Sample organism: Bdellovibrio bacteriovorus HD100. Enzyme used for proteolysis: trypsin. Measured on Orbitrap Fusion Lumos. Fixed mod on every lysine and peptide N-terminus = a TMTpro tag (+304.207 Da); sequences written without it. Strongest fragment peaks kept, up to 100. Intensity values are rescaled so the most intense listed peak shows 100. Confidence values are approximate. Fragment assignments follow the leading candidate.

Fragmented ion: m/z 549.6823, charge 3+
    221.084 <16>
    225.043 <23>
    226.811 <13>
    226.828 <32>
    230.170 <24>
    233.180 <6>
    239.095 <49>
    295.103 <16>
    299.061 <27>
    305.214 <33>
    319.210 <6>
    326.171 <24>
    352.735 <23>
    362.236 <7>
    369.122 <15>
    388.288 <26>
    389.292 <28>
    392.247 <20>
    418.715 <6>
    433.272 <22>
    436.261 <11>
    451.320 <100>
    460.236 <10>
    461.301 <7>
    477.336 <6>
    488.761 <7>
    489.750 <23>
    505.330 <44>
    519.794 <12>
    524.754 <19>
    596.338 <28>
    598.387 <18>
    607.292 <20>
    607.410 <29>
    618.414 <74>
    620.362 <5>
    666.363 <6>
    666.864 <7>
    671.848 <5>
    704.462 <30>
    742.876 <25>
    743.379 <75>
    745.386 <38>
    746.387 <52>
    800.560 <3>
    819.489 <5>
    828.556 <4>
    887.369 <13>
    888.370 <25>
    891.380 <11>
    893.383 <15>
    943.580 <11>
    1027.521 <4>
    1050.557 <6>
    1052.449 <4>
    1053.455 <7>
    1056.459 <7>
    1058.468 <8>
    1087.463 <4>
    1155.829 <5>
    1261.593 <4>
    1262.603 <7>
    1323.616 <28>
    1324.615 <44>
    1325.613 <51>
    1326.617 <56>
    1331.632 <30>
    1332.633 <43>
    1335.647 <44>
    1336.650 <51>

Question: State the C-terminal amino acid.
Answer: K, lysine.

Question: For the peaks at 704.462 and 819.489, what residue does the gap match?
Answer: The step is 115.027; aspartate (D) has residue mass 115.027 and matches it.

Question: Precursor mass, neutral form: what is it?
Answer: Evaluating 3 × (m/z − 1.00728) gives 1646.025 Da.

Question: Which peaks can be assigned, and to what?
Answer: 451.320 = y_1, 618.414 = b_3, 505.330 = b_2, 305.214 = cleaved tag, 704.462 = y_4, 607.410 = y_3, 326.171 = int. PID, 352.735 = y_4^2+, 392.247 = b_1, 943.580 = b_6, 477.336 = a_2, 819.489 = y_5, 828.556 = b_5, 800.560 = a_5

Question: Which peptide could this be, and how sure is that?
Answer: SIIPIDPGVK
Chance of being right: 99%